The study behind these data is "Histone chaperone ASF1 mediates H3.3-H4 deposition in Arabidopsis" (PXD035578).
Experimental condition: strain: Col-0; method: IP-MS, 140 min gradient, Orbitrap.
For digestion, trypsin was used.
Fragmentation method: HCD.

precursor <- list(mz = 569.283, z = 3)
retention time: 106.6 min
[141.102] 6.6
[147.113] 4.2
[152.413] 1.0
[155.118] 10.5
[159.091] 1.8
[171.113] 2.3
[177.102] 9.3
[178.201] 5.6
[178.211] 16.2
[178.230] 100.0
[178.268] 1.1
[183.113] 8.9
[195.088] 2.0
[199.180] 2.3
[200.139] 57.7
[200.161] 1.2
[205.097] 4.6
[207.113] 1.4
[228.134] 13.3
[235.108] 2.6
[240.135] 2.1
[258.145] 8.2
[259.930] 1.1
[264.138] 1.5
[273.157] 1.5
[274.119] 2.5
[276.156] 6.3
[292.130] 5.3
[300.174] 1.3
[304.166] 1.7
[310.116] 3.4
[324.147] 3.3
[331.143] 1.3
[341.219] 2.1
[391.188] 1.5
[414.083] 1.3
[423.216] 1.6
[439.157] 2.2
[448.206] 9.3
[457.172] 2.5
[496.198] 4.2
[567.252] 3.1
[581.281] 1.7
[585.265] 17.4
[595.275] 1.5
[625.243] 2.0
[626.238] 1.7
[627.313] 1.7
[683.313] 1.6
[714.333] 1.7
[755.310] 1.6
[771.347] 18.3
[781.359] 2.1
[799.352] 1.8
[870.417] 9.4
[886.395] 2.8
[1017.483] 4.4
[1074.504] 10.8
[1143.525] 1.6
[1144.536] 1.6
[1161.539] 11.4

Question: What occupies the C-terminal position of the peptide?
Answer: Lysine [K].

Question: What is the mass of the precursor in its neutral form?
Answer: By the relation M = (m/z − 1.00728) × 3, M is 1704.827 Da.

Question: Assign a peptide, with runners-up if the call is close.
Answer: NILGFSGFVWHGDEK (confidence 99%)

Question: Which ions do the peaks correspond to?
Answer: 200.139 = a2, 771.347 = y6, 585.265 = y5, 228.134 = b2, 1161.539 = y10, 1074.504 = y9, 870.417 = y7, 177.102 = int(GF-CO), 448.206 = y4, 258.145 = y2-H2O, 276.156 = y2, 292.130 = int(GFS), 205.097 = int(GF), 1017.483 = y8, 147.113 = y1, 496.198 = int(WHGD), 310.116 = int(HGD), 324.147 = int(WH), 567.252 = y5-H2O, 235.108 = int(FS), 274.119 = int(GFS-H2O), 171.113 = int(LG), 439.157 = int(HGDE), 341.219 = b3, 195.088 = int(HG), 159.091 = imm. W, 304.166 = int(GFV), 683.313 = y12++, 423.216 = int(VWH), 1144.536 = y10-H2O 13C, 1143.525 = y10-H2O, 391.188 = y3, 207.113 = int(FS-CO)

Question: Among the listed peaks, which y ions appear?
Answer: y1, y2, y3, y4, y5, y6, y7, y8, y9, y10 and y12.

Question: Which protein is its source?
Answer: DEK domain-containing chromatin-associated protein 3 (DEK3, Q9SUA1), residues 391 to 405 (shared; other genes: 4).

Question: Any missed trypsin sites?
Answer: No missed cleavages.

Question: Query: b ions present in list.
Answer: b2 and b3.